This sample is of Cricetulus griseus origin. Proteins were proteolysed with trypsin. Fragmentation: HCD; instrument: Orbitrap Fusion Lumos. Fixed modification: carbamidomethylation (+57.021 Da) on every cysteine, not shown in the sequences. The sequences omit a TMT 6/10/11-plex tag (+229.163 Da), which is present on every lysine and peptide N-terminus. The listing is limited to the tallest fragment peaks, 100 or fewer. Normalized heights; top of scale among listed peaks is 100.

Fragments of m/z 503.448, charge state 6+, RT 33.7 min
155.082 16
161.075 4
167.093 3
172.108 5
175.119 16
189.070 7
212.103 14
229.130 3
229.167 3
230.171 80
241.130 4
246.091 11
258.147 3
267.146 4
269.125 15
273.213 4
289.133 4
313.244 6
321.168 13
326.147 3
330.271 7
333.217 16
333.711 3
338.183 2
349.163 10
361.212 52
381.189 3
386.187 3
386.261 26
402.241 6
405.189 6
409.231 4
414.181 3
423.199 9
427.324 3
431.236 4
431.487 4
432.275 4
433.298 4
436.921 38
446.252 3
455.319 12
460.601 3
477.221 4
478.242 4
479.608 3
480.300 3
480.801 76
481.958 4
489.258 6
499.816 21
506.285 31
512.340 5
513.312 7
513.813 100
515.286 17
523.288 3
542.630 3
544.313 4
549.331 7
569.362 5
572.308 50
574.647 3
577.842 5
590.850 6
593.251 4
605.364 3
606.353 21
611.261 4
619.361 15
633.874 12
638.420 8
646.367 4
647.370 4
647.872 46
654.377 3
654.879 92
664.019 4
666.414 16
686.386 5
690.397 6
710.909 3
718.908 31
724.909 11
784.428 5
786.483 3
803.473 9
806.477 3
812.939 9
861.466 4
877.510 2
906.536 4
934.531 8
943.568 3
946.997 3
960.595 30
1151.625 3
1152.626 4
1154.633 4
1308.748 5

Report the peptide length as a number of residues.
Residues: 25.

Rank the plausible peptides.
MPGGPKPGGGPGMGAPGGHPKPPHR (0.99)

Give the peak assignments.
b6(2+) at 513.813; y10(2+) at 654.879; tag ion at 230.171; y6(2+) at 480.801; b1 at 361.212; b4 at 572.308; b10(2+) at 647.872; y10(3+) at 436.921; y4 at 506.285; y12(2+) at 718.908; y6 at 960.595; y9(2+) at 606.353; b3 at 515.286; a1 at 333.217; PG internal at 155.082; PGGPK internal at 666.414; y1 at 175.119; b9(2+) at 619.361; PGGG internal at 269.125; PGG internal at 212.103; PK internal at 455.319; b12(2+) at 724.909; GMG internal at 246.091; PGGH internal at 349.163; PGGGPG internal at 423.199; PGGHPK internal at 803.473; y14(2+) at 812.939; GM internal at 189.070; y7(2+) at 549.331; y4-17 at 489.258; b8(2+) at 590.850; y11(2+) at 690.397; y8(2+) at 577.842; y13(2+) at 784.428; GGPK internal at 569.362; GPK internal at 512.340; y10 at 1308.748; y10-17(2+) at 646.367; GM-28 internal at 161.075; y3 at 409.231; a4 at 544.313; y19(3+) at 664.019; y5(2+) at 432.275; y15(2+) at 861.466; PGMGA internal at 414.181; y11(3+) at 460.601; PK-28 internal at 427.324; y18(2+) at 946.997; y15(3+) at 574.647; y12(3+) at 479.608; y6-17 at 943.568; y13(3+) at 523.288; PKPPH internal at 786.483

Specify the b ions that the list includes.
b1, b3, b4, b6, b8, b9, b10 and b12.